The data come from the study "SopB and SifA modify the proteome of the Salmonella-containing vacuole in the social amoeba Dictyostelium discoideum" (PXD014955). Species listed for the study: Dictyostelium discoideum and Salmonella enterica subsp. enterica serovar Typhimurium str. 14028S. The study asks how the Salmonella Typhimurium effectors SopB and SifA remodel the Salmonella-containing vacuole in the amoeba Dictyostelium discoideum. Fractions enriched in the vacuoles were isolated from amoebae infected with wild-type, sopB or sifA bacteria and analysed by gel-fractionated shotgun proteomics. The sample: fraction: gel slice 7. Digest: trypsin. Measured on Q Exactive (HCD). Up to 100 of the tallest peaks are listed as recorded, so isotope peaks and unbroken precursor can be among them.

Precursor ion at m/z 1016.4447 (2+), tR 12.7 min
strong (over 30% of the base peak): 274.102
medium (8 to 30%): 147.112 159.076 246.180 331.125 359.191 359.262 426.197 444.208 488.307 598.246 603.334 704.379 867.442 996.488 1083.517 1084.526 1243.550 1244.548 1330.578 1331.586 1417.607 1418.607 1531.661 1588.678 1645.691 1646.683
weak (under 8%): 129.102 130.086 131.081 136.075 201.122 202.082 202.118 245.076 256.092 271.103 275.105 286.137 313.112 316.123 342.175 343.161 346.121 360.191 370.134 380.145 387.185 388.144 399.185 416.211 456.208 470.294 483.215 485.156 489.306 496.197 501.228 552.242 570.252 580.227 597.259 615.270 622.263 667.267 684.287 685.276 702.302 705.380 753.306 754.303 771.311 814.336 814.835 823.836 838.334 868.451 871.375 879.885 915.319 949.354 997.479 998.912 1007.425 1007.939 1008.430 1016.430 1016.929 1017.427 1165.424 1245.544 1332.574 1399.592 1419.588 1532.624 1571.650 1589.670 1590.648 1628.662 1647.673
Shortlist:
#1 TGDLGGNSSC[Carbamidomethyl]SEYTDELVK, near certain
Calculated mass: 2030.8739 Da
Share of listed intensity explained: 86%
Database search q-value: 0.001
Protein match: Isocitrate dehydrogenase [NAD] regulatory subunit A, mitochondrial (idhA, Q55BI2)
Order taken from the database: T1-G2
Fragment assignments: 147.112 y1 +K, 246.180 y2 +V, 359.262 y3 +L, 488.307 y4 +E, 603.334 y5 +D, 704.379 y6 +T, 867.442 y7 +Y, 996.488 y8 +E, 1083.517 y9 +S, 1243.550 y10 +C[Carbamidomethyl], 1330.578 y11 +S, 1417.607 y12 +S, 1531.661 y13 +N, 1588.678 y14 +G, 1645.691 y15 +G, 879.885 y16++ +L, 159.076 b2 +TG, 274.102 b3 +D, 387.185 b4 +L, 444.208 b5 +G, 501.228 b6 +G, 615.270 b7 +N, 702.302 b8 +S, 949.354 b10 +SC[Carbamidomethyl], 129.102 y1-H2O, 130.086 y1-NH3, 470.294 y4-H2O, 1399.592 y12-H2O, 1571.650 y14-NH3, 1628.662 y15-NH3, 814.835 y15-NH3++, 871.375 y16-NH3++, 256.092 b3-H2O, 426.197 b5-H2O, 483.215 b6-H2O, 597.259 b7-H2O, 598.246 b7-NH3, 684.287 b8-H2O, 685.276 b8-NH3, 131.081 a2, 359.191 a4, 416.211 a5, 1007.425 prec-H2O++, 202.082 int. NS, 245.076 int. DE, 286.137 int. GDL, 316.123 int. GGNS, 342.175 int. LGGN, 343.161 int. GDLG, 346.121 int. TDE, 380.145 int. SEY, 136.075 imm. Y, 275.105 b3 M+1, 360.191 a4 M+1, 489.306 y4 M+1, 705.380 y6 M+1, 868.451 y7 M+1, 1084.526 y9 M+1, 1244.548 y10 M+1, 1245.544 y10 M+2, 1331.586 y11 M+1, 1418.607 y12 M+1, 1589.670 y14 M+1, 1646.683 y15 M+1, 1647.673 y15 M+2